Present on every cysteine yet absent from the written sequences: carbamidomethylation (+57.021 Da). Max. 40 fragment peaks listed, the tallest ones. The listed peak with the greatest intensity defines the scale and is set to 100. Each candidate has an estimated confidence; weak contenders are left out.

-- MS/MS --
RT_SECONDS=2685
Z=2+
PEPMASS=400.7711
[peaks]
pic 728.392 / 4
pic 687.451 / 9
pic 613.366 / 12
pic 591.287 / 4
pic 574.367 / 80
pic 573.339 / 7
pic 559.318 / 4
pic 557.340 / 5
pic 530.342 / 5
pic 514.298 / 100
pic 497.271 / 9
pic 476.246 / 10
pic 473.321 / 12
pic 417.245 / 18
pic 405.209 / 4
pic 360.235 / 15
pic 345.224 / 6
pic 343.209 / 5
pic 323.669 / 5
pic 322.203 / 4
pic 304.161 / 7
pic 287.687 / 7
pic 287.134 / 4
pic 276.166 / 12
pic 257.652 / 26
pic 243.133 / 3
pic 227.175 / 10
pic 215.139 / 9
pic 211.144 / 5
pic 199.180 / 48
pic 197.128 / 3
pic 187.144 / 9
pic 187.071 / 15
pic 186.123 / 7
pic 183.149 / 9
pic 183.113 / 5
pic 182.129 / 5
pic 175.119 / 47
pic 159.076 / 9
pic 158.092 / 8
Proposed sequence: LITLGKR
Reliability: near certain, 98%
Modified residues: none
Molecular formula: C36H69N11O9
Precursor error: -0.4 ppm
Intensity explained: 48%
Fragment annotation:
175.119,y1
360.235,y3
473.321,y4
574.367,y5
287.687,y5 2+
687.451,y6
227.175,b2
158.092,y1-NH3
343.209,y3-NH3
557.340,y5-NH3
199.180,a2
186.123,int. GK
187.144,int. IT-CO
197.128,int. IT-H2O
215.139,int. IT
Probably mixed in: ADVPLER, charge 2, m/z 400.22; its peaks: b2 187.071, y2 304.161, y3 417.245, y4 514.298, y5 613.366, y6 728.392

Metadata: Species listed for the study: Alteromonas macleodii and Ruegeria pomeroyi DSS-3. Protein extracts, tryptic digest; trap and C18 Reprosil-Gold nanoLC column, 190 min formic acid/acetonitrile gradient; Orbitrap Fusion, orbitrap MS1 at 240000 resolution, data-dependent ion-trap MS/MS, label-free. The sample: strain: DSS-3; material: cells; medium: acetate. Digestion protease: trypsin. MS/MS acquired on Orbitrap Fusion.